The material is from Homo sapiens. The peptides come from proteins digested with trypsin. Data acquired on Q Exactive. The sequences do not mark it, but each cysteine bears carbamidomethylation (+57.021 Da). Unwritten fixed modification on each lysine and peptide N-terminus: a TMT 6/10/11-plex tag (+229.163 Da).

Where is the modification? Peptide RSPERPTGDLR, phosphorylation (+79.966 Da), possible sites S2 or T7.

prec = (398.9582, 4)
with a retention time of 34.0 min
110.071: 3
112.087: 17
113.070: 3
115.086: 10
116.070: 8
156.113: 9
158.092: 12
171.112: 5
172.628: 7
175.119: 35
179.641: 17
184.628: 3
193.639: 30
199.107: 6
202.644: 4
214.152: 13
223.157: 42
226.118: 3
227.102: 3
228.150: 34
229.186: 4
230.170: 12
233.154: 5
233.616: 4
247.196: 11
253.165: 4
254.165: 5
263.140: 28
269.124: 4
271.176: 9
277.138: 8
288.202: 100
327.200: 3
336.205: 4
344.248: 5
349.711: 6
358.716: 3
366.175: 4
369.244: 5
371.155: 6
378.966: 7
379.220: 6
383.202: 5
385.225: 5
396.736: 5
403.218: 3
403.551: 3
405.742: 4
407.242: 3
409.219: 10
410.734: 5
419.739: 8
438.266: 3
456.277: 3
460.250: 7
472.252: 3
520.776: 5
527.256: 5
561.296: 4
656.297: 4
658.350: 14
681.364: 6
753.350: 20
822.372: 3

b2++ at 277.138, y9++ at 520.776 and y6 at 658.350 can be matched with the modification on S2, but not with it on T7. S2 is the modified position, so the peptide reads RS[Phospho]PERPTGDLR.

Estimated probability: 99%
Interpreted peaks: y1 at 175.119 | y2 at 288.202 | y4 at 460.250 | y5 at 561.296 | y6 at 658.350 | y8++ at 472.252 | y9++ at 520.776 | b1++ at 193.639 | b2++ at 277.138 | y1-NH3 at 158.092 | y2-NH3 at 271.176 | b2-H3PO4++ at 228.150 | PT-CO internal at 171.112 | PT internal at 199.107 | PE internal at 227.102 | PTGD internal at 371.155 | PER internal at 383.202 | imm(R-NH3) at 112.087 | whole tag at 230.170